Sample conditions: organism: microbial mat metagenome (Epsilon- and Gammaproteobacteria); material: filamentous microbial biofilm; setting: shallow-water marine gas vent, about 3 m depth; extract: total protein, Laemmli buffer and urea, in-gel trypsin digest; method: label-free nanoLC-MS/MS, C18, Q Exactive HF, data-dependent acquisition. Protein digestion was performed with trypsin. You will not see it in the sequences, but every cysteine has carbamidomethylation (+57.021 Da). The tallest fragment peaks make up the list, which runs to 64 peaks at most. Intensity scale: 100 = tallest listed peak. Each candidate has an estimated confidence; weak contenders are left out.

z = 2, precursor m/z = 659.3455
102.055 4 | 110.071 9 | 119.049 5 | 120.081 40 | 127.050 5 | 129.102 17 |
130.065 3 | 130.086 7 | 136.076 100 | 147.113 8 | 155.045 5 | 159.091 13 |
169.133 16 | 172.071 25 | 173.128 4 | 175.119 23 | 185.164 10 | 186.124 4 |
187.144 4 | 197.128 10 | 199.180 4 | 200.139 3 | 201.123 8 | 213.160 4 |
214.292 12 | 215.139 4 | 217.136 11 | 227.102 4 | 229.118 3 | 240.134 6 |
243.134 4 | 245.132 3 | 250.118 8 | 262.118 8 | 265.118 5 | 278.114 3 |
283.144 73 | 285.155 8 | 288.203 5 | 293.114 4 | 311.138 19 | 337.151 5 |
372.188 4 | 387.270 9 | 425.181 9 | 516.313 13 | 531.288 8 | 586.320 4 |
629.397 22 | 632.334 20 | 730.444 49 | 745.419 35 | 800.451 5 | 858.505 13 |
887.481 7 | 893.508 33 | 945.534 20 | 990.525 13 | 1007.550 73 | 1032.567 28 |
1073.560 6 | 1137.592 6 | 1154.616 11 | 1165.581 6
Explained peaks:
immonium E: 102.055
immonium F: 120.081
immonium Y: 136.076
y1: 175.119
internal-VI-CO: 185.164
internal-TL-CO: 187.144
internal-TL-H2O: 197.128
internal-EV-CO: 201.123
internal-VI: 213.160
internal-TL: 215.139
internal-EV: 229.118
internal-LE: 243.134
internal-NY-CO: 250.118
internal-FN: 262.118
internal-YT: 265.118
internal-NY: 278.114
a2: 283.144
y2: 288.203
b2: 311.138
y3: 387.270
b3: 425.181
y4: 516.313
y5: 629.397
y6: 730.444
y7: 893.508
y8-NH3: 990.525
y8: 1007.550
y9-NH3: 1137.592
y9: 1154.616
Peptide: YFNYTLEVIR (very high)
Monoisotopic mass: 1316.6765 Da; Error: -0.0 ppm; Bonds covered: 9 of 9